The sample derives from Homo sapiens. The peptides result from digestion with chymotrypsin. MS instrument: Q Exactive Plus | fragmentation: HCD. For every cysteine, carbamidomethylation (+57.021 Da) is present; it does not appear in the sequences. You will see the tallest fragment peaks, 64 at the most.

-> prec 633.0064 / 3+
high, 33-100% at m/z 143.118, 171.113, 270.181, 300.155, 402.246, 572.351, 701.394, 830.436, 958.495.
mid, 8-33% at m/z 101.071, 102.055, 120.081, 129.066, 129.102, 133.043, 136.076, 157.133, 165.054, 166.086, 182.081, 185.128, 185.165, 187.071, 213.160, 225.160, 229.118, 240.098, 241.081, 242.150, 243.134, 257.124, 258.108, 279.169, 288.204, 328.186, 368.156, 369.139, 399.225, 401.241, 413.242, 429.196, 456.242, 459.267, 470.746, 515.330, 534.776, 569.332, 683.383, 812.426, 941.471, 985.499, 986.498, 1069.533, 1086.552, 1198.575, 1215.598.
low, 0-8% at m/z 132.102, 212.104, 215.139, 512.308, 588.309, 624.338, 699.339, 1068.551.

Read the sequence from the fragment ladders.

The precursor, m/z 633.0064 with charge state 3+, has neutral mass 1895.997 Da.

y ions read from the C-terminal end; the starting point is water plus a proton (19.018):
y1 132.102: +113.084 = L/I
y2 288.204: +156.102 = R
y3 402.246: +114.042 = N
y4 515.330: +113.084 = L/I
y5 572.351: +57.021 = G
y6 701.394: +129.043 = E
y7 830.436: +129.042 = E
y8 958.495: +128.059 = Q
y9 1086.552: +128.057 = Q
y10 1215.598: +129.046 = E
Subtracting the last y ion from MH+: 681.41 = a stretch that the mass alone does not identify

b series (read from the N-terminus; start 1.007, a proton):
b2 171.113: +170.106 = a gap that fits A + V, or G + L/I (order open)
b3 270.181: +99.068 = V
b(n) 569.332: +299.151 = a gap that fits L/I + W (order open)

Given the precursor mass, the b ion at 569.332 and the y ion at 1215.598 break bonds that are 113.08 apart: L/I

So far the sequence reads [170.106]V[299.151]LEQQEEGLNRL, with masses in place of the unread parts. Any L could be I.

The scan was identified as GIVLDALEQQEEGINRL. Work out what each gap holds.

Gap 170.106 -> GI (170.106)
Gap 299.151 -> LDA (299.148)
Total: 1895.995 Da calculated, 1895.997 Da from the precursor.

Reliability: 0.99
Explained peaks:
101.071	imm Q
102.055	imm E
132.102	y1
143.118	a2
157.133	AL-CO internal
171.113	b2
185.128	AL internal
185.165	IV-CO internal
187.071	DA internal
213.160	IV internal
215.139	LE-CO internal
229.118	LD internal
240.098	EQ-H2O internal
243.134	LE internal
257.124	QQ internal
258.108	EQ internal
270.181	b3
288.204	y2
300.155	LDA internal
328.186	VLD internal
399.225	VLDA internal
402.246	y3
413.242	LDAL internal
429.196	DALE internal
470.746	y8-H2O++
515.330	y4
534.776	y9-H2O++
569.332	b6
572.351	y5
683.383	y6-H2O
701.394	y6
812.426	y7-H2O
830.436	y7
941.471	y8-NH3
958.495	y8
1068.551	y9-H2O
1069.533	y9-NH3
1086.552	y9
1198.575	y10-NH3
1215.598	y10